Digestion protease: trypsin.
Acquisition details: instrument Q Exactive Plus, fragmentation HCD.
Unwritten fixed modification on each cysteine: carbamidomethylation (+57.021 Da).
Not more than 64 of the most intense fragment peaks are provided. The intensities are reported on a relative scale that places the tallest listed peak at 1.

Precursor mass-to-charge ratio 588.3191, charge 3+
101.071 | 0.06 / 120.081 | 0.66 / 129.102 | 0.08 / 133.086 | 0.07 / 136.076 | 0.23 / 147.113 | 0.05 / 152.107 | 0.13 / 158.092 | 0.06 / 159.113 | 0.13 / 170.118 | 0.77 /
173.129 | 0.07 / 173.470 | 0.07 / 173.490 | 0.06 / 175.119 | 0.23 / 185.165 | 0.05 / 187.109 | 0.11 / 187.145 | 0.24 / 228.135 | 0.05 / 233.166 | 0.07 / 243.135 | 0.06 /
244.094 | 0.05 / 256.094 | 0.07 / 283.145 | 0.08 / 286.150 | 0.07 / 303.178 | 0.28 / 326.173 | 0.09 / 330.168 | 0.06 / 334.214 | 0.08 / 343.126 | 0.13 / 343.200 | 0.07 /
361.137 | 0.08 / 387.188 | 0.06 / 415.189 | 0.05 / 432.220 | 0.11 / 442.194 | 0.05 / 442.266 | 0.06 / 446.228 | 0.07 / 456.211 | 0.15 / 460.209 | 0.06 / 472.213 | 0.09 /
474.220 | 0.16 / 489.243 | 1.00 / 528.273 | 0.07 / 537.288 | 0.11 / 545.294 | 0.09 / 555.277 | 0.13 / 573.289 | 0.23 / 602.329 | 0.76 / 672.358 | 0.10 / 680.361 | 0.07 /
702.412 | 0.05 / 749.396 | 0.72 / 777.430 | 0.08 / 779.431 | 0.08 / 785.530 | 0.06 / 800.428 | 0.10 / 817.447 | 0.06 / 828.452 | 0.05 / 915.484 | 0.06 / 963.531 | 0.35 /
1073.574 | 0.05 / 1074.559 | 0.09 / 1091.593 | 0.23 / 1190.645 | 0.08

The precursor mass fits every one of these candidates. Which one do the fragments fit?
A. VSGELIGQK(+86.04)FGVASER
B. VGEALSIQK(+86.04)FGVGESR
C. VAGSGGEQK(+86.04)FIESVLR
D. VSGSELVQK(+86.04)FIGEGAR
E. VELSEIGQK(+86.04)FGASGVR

Choice D (VSGSELVQK(+86.04)FIGEGAR). b and y ions matched: 2 for A, 1 for B, 2 for C, 14 for D and 1 for E.

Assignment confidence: 90%
Fragment ions: 489.243: y5, 602.329: y6, 749.396: y7, 120.081: imm F, 963.531: y8, 303.178: y3, 573.289: b6, 175.119: y1, 1091.593: y9, 159.113: a2, 555.277: b6-H2O, 432.220: y4, 187.109: b2, 537.288: y9-H2O^2, 672.358: b7, 800.428: b8, 1074.559: y9-NH3, 472.213: y5-NH3, 545.294: a6, 361.137: int(SGSE), 1190.645: y10, 286.150: y3-NH3, 343.200: int(QK(+86.04)), 330.168: int(SEL), 101.071: imm Q, 442.266: int(VQK(+86.04)), 460.209: b5, 387.188: int(GSEL), 158.092: y1-NH3, 243.135: int(EL), 442.194: b5-H2O, 1073.574: y9-H2O, 228.135: int(VQ), 244.094: int(GEG), 415.189: y4-NH3